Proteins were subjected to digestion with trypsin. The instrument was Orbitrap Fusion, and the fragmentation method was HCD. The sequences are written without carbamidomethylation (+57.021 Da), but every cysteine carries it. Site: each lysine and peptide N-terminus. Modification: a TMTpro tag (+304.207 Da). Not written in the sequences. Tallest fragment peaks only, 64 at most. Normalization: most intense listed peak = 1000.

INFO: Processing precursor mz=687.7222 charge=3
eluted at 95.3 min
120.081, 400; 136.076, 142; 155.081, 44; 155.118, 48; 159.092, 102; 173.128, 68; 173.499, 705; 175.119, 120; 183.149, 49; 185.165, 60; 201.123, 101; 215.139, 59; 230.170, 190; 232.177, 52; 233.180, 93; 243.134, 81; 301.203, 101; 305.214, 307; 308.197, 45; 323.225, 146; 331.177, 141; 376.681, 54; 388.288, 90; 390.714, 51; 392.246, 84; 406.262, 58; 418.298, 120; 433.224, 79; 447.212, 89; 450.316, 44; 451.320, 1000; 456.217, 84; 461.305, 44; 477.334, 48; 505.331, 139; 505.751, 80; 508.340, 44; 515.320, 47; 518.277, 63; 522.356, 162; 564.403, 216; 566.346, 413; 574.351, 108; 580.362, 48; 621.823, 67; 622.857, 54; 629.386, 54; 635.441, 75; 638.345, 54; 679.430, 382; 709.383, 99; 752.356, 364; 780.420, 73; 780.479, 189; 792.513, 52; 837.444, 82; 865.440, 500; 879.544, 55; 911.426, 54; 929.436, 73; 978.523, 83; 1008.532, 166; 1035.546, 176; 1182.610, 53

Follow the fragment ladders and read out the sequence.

Precursor m/z = 687.7222, charge = 3+, neutral mass = 2060.145 Da.

The y ladder begins at 19.018 (water plus a proton) and is read from the C-terminus:
y1 451.320: +432.302 = K(+304.21)
y2 564.403: +113.083 = L/I
y3 679.430: +115.027 = D
y4 780.479: +101.049 = T
y5 879.544: +99.065 = V
Subtract the last y ion from the whole peptide (MH+): 1181.61 = a gap that this step does not resolve

b series, reading in from the N-terminus, initial value a proton (1.007):
b1 406.262: +405.255 = T with the terminal +304.21
b 752.356: +346.094 = perhaps C(+57.02) + W (order unknown)
b 865.440: +113.084 = L/I
b 978.523: +113.083 = L/I
b 1035.546: +57.023 = G
b 1182.610: +147.064 = F

So far the sequence reads T{346.094}LLGFVTDLK, with masses in place of the unread parts. Any L could be I.

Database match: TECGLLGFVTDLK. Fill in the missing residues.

EC(+57.02)G weighs 346.095, for the gap of 346.094.
Its calculated mass is 2060.147 Da, and the precursor gives 2060.145.

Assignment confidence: 99%
Peak labels:
* 120.081 = immonium F
* 305.214 = whole tag
* 406.262 = b1
* 451.320 = y1
* 564.403 = y2
* 679.430 = y3
* 752.356 = b4
* 780.479 = y4
* 837.444 = a5
* 865.440 = b5
* 879.544 = y5
* 978.523 = b6
* 1035.546 = b7
* 1182.610 = b8